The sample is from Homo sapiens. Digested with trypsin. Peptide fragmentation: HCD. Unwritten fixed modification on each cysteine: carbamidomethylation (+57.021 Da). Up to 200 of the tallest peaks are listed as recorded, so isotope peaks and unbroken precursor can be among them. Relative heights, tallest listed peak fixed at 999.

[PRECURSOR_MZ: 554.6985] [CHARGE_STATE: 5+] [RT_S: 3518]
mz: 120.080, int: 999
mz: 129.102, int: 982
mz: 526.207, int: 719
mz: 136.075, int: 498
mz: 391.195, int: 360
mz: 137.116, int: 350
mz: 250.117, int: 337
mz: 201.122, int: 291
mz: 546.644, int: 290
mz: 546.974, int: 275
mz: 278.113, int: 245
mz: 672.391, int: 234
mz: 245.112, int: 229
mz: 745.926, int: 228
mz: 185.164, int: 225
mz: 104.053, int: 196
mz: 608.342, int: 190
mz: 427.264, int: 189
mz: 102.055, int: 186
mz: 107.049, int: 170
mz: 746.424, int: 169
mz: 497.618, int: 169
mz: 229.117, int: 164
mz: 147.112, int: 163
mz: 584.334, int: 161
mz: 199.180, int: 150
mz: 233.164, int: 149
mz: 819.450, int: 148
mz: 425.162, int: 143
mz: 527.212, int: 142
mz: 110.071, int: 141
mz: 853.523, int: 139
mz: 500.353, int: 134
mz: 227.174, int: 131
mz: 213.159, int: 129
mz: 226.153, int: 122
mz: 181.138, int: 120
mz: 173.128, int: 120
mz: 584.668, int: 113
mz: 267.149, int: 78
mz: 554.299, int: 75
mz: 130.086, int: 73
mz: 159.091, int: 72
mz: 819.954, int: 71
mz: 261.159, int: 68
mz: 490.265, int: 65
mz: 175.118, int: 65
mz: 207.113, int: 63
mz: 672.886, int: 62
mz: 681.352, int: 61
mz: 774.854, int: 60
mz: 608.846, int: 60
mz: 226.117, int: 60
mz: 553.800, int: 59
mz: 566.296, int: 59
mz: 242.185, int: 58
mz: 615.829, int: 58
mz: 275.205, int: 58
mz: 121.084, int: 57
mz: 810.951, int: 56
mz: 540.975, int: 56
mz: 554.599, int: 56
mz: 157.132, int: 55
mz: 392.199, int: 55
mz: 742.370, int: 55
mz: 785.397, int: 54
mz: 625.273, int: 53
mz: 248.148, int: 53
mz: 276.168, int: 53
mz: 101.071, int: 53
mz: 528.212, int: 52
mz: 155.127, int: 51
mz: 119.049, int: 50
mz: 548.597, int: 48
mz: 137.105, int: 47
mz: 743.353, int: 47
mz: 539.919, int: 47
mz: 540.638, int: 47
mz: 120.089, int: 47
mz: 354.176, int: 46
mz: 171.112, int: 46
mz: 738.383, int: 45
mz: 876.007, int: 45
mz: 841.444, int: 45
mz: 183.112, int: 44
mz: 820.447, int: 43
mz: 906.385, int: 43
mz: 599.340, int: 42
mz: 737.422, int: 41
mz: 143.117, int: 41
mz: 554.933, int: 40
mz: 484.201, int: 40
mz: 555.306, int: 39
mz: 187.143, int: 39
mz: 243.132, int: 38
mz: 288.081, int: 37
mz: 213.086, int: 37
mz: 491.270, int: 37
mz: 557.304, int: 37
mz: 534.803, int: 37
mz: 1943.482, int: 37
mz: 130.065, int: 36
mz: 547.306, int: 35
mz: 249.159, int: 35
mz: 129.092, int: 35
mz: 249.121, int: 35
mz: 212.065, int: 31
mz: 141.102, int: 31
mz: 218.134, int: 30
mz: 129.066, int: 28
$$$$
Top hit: NYIVEDGDIIFFKFNTPQQPKKK
Certainty: near certain, 99%
Alternatives: -
PTMs: none; Calculated mass: 2768.4538 Da; Mass error: +0.9 ppm; Intensity explained: 64%; Backbone bonds with an ion: 14 of 22; Species: Homo sapiens; Neutral mass: 2768.456 Da
Annotation:
imm Q	101.07
imm E	102.06
imm F	120.08
imm F iso1	121.08
y1-H2O	129.10
y1-NH3	130.09
imm Y	136.08
y1	147.11
int. IV-CO	185.16
int. II-CO	199.18
int. VE-CO	201.12
int. IV	213.16
int. PQ	226.12
int. PK	226.15
int. II	227.17
int. VE	229.12
int. IF-CO	233.16
a2	250.12
int. IF	261.16
y2	275.21
int. FK	276.17
b2	278.11
int. DGD	288.08
int. PQQ	354.18
b3	391.20
b3 iso1	392.20
y7++	427.26
b4	490.27
b4 iso1	491.27
y12+++	497.62
y4	500.35
y9++	534.80
y13+++	546.64
y13+++ iso1	546.97
y13+++ iso2	547.31
y14+++	584.33
y14+++ iso1	584.67
y10-H2O++	599.34
y10++	608.34
y10++ iso1	608.85
y11++	672.39
y12++	745.93
y12++ iso1	746.42
y13-NH3++	810.95
y13++	819.45
y13++ iso1	819.95
y7	853.52
y14++	876.01
b8	906.39